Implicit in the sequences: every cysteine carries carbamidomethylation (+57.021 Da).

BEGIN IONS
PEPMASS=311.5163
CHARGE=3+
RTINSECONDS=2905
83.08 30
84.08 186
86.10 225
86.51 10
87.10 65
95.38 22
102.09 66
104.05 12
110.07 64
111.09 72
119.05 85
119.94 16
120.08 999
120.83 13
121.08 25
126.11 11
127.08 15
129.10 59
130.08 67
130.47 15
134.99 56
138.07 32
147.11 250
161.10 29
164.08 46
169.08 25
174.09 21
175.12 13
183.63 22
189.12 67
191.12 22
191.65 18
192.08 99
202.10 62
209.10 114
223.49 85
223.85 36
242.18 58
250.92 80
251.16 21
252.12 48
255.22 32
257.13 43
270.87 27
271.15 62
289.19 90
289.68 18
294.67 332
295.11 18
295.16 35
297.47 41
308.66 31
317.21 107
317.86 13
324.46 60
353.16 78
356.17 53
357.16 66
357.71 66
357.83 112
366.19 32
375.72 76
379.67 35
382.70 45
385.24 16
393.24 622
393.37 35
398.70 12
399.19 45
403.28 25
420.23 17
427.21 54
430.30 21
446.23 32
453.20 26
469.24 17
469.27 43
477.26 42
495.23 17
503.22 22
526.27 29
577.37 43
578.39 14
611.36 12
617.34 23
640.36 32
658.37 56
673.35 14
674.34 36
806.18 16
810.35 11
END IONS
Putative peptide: FAHFLGIK
Reliability: secure, 99%
Formula: C47H69N11O9; Precursor mass error: -1.0 ppm; Protein match: DEAD-box ATP-dependent RNA helicase 21 (L484_008985, W9QT89); Protein positions: 412-419; Precursor neutral mass: 931.527 Da
Peak identities: {"120.08": "immonium F", "393.24": "y7++", "147.11": "y1+", "86.10": "immonium L/I", "84.08": "immonium K-NH3", "317.21": "y3+", "289.19": "y5++", "130.08": "y1-NH3+", "357.71": "y6++", "110.07": "immonium H", "356.17": "b3+", "252.12": "b4++", "577.37": "y5+", "308.66": "b5++", "191.12": "a2+", "430.30": "y4+", "673.35": "b6+"}

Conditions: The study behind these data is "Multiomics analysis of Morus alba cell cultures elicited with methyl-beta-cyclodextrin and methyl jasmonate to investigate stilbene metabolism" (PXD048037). The sample was taken from Morus alba. Experimental condition: material: suspension culture cells; extract: total protein, phenol extraction, tryptic digest. The proteins had been digested by trypsin. MS instrument: 6550 iFunnel Q-TOF LC/MS | fragmentation: CID.